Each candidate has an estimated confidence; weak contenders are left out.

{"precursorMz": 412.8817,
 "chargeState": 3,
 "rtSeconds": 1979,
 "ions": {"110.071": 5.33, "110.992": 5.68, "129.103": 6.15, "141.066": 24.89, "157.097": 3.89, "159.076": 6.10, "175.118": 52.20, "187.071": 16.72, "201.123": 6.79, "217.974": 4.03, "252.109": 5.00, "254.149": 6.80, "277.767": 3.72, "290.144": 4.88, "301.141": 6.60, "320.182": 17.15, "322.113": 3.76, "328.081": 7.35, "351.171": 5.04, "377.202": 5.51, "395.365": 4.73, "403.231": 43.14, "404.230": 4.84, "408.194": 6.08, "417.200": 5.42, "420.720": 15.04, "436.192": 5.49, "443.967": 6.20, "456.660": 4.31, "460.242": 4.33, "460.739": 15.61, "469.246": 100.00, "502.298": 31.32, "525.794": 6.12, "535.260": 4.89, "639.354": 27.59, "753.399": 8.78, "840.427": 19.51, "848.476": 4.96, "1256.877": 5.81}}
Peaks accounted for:
175.118: y1
290.144: y2
403.231: y3
502.298: y4
639.354: y5
320.182: y5++
753.399: y6
377.202: y6++
840.427: y7
420.720: y7++
469.246: y8++
525.794: y9++
187.071: b2
460.242: y8-H2O++
460.739: y8-NH3++
159.076: a2
252.109: internal-NH
436.192: internal-PSNH
535.260: internal-PSNHV
110.071: immonium H
Sequences that fit:
* ADLPSNHVIDR - 99%
PTMs: none; Formula: C52H85N17O18; Monoisotopic mass: 1235.6258 Da; Explained intensity: 76%; Protein: Protein arginine N-methyltransferase 5 (PRMT5, O14744); Organism: Homo sapiens; Measured neutral mass: 1235.623 Da; Residues whose order the peaks leave open: A1-D2

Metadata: Sample species: Homo sapiens. Fragmentation was carried out by HCD.